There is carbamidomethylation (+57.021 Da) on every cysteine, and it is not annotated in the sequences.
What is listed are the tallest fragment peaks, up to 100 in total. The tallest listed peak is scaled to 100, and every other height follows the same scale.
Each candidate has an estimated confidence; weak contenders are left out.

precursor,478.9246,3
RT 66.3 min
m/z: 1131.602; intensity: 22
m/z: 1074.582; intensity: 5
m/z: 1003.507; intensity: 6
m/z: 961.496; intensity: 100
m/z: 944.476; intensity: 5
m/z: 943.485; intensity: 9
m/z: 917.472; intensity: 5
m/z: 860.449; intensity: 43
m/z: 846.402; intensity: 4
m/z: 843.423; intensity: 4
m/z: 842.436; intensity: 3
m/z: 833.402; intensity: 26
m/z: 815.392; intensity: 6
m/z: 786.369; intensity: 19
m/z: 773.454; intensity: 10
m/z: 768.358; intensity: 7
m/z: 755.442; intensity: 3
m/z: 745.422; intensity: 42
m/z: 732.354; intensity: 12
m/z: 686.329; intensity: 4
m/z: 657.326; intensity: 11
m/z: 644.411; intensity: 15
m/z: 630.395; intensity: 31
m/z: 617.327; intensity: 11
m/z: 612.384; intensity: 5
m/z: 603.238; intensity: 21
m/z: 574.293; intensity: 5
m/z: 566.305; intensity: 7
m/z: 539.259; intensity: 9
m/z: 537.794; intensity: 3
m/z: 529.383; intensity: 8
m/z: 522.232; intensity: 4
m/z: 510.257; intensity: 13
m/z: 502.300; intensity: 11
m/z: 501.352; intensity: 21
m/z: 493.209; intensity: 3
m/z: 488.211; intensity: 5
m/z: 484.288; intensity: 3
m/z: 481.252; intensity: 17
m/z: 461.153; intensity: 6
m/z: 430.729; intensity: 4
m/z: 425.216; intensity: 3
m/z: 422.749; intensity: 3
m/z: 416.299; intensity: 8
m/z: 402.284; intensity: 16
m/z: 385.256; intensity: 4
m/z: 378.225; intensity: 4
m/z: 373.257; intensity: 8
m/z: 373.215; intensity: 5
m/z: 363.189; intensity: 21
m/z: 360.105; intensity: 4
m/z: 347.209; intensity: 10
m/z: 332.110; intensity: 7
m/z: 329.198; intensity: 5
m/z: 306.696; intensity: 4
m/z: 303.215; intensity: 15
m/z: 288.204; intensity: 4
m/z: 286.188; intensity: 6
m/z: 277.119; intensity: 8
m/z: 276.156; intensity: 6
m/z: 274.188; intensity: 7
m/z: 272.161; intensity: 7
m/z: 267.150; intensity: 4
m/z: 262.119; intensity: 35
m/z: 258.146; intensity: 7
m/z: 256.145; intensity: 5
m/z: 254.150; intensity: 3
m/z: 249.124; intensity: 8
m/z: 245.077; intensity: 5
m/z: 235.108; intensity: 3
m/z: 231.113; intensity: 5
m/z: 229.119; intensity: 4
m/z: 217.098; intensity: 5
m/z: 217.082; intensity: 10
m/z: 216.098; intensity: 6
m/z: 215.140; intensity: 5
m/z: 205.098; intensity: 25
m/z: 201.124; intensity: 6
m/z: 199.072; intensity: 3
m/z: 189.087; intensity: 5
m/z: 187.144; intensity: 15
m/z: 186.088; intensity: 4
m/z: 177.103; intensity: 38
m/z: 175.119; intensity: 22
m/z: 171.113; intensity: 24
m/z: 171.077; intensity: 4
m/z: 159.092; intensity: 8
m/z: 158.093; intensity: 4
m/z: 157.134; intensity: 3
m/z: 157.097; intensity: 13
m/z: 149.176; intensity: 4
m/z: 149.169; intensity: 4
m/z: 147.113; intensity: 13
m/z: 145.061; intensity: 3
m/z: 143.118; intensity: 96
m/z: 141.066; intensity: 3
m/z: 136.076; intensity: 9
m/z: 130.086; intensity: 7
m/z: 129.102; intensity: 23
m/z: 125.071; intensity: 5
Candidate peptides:
* VGFGITDDEVVRK, 99%
Elemental formula: C63H103N17O21; Theoretical neutral mass: 1433.7514 Da; Mass error: +0.4 ppm; Bonds covered: 11 of 12; Measured neutral mass: 1433.752 Da; Order not fixed by the main ion series: V1-G2
Fragment matches:
y1 147.113
y2 303.215
y3 402.284
y4 501.352
y5 630.395
y6 745.422
y6^2 373.215
y7 860.449
y7^2 430.729
y8 961.496
y8^2 481.252
y9 1074.582
y9^2 537.794
y10 1131.602
y10^2 566.305
b2 157.097
y1-NH3 130.086
y2-NH3 286.188
y3-NH3 385.256
y5-H2O 612.384
y5-H2O^2 306.696
y7-H2O 842.436
y7-NH3 843.423
y8-H2O 943.485
y8-NH3 944.476
a2 129.102
GIT-H2O internal 254.150
GFG internal 262.119
GIT internal 272.161
TDD internal 332.110
DDE internal 360.105
TDDE internal 461.153
EVVR internal 484.288

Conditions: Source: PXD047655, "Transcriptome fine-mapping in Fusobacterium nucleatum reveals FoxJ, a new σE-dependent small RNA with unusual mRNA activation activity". In terms of species, the sample is from Fusobacterium nucleatum subsp. nucleatum ATCC 23726. Conditions of this sample: strain: ATCC 23726; material: cells; genome: NZ_CP028109.1. Proteolysis: trypsin. The instrument was Orbitrap Fusion, and the fragmentation method was HCD.